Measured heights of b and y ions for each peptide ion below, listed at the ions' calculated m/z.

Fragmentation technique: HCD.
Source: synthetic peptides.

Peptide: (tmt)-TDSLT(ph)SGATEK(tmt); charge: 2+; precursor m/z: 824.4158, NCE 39
(331.218,15.0%) [b1] / (376.276,77.0%) [y1] / (446.245,100.0%) [b2] / (505.318,18.0%) [y2] / (533.277,42.0%) [b3]
(606.366,20.0%) [y3] / (646.361,21.0%) [b4] / (677.403,10.0%) [y4] / (734.425,19.0%) [y5] / (821.457,28.0%) [y6]

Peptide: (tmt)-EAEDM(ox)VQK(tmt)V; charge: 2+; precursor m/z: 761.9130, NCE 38
(359.213,63.0%) [b1] / (430.250,26.0%) [b2] / (475.344,35.0%) [y2] / (559.292,30.0%) [b3] / (603.403,32.0%) [y3]
(674.319,100.0%) [b4] / (702.471,18.0%) [y4] / (821.355,6.0%) [b5] / (849.507,5.0%) [y5] / (920.423,4.0%) [b6]
(964.534,3.0%) [y6] / (1048.482,4.0%) [b7] / (1164.613,3.0%) [y8]

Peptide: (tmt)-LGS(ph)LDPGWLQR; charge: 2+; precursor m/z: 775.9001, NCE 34
(175.119,7.0%) [y1] / (303.178,2.0%) [y2] / (343.254,10.0%) [b1] / (400.276,4.0%) [b2] / (416.262,1.0%) [y3]
(756.415,100.0%) [y6] / (795.385,11.0%) [b5] / (984.526,1.0%) [y8]

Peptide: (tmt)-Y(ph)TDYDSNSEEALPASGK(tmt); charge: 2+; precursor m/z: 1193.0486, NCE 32
(376.276,10.0%) [y1] / (433.297,10.0%) [y2] / (473.200,11.0%) [b1] / (520.329,16.0%) [y3] / (574.248,3.0%) [b2]
(591.366,4.0%) [y4] / (688.419,100.0%) [y5] / (689.274,20.0%) [b3] / (801.503,12.0%) [y6] / (852.338,6.0%) [b4]
(872.540,8.0%) [y7] / (967.365,27.0%) [b5] / (1001.583,4.0%) [y8] / (1054.397,3.0%) [b6] / (1168.440,4.0%) [b7]
(1418.732,7.0%) [y12] / (1513.557,6.0%) [b10] / (1533.759,2.0%) [y13] / (1584.594,7.0%) [b11] / (1696.823,4.0%) [y14]
(1697.678,14.0%) [b12]

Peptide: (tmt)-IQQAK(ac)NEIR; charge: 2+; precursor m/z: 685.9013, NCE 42
(175.119,100.0%) [y1] / (288.203,91.0%) [y2] / (343.254,55.0%) [b1] / (417.246,6.0%) [y3] / (471.313,39.0%) [b2]
(531.289,8.0%) [y4] / (599.371,31.0%) [b3] / (670.409,30.0%) [b4] / (701.394,4.0%) [y5] / (772.431,8.0%) [y6]
(840.514,13.0%) [b5] / (900.490,6.0%) [y7] / (954.557,8.0%) [b6] / (1028.548,11.0%) [y8] / (1083.600,5.0%) [b7]

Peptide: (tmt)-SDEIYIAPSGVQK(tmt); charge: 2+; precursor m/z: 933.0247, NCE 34
(317.202,15.0%) [b1] / (376.276,54.0%) [y1] / (422.758,2.0%) [y6^2+] / (432.229,65.0%) [b2] / (458.277,1.0%) [y7^2+]
(504.334,37.0%) [y2] / (561.272,81.0%) [b3] / (603.403,7.0%) [y3] / (660.424,15.0%) [y4] / (674.356,63.0%) [b4]
(747.456,7.0%) [y5] / (837.419,78.0%) [b5] / (844.509,100.0%) [y6] / (915.546,58.0%) [y7] / (950.503,47.0%) [b6]
(1021.540,39.0%) [b7] / (1028.630,15.0%) [y8] / (1191.693,13.0%) [y9] / (1205.625,2.0%) [b9] / (1262.647,1.0%) [b10]
(1304.778,4.0%) [y10] / (1361.715,2.0%) [b11] / (1433.820,3.0%) [y11]

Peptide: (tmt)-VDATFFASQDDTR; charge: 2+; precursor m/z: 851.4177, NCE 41
(175.119,18.0%) [y1] / (276.167,100.0%) [y2] / (329.239,11.0%) [b1] / (391.194,13.0%) [y3] / (444.266,36.0%) [b2]
(506.221,2.0%) [y4] / (515.303,11.0%) [b3] / (616.350,16.0%) [b4] / (634.279,1.0%) [y5] / (721.311,2.0%) [y6]
(763.419,15.0%) [b5] / (792.348,2.0%) [y7] / (910.487,6.0%) [b6] / (939.417,2.0%) [y8] / (981.524,3.0%) [b7]
(1068.556,1.0%) [b8] / (1086.485,2.0%) [y9] / (1187.533,1.0%) [y10] / (1258.570,4.0%) [y11] / (1373.597,1.0%) [y12]

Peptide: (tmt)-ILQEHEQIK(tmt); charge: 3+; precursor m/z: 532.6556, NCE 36
(343.254,15.0%) [b1] / (376.276,68.0%) [y1] / (425.753,72.0%) [b5^2+] / (442.264,18.0%) [y5^2+] / (456.338,23.0%) [b2]
(489.360,52.0%) [y2] / (490.274,53.0%) [b6^2+] / (506.785,2.0%) [y6^2+] / (554.303,39.0%) [b7^2+] / (570.814,1.0%) [y7^2+]
(584.397,43.0%) [b3] / (610.845,3.0%) [b8^2+] / (617.418,56.0%) [y3] / (627.356,7.0%) [y8^2+] / (713.440,100.0%) [b4]
(746.461,50.0%) [y4] / (850.498,8.0%) [b5] / (883.520,7.0%) [y5] / (979.541,4.0%) [b6] / (1012.562,2.0%) [y6]
(1107.600,2.0%) [b7]

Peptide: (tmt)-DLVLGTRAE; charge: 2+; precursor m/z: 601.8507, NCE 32
(148.060,15.0%) [y1] / (219.098,22.0%) [y2] / (345.197,76.0%) [b1] / (375.199,6.0%) [y3] / (458.281,48.0%) [b2]
(476.246,4.0%) [y4] / (492.806,89.0%) [b7^2+] / (528.324,25.0%) [b8^2+] / (533.268,27.0%) [y5] / (557.350,100.0%) [b3]
(646.352,50.0%) [y6] / (670.434,78.0%) [b4] / (727.455,39.0%) [b5] / (745.420,41.0%) [y7] / (828.503,22.0%) [b6]
(858.504,95.0%) [y8]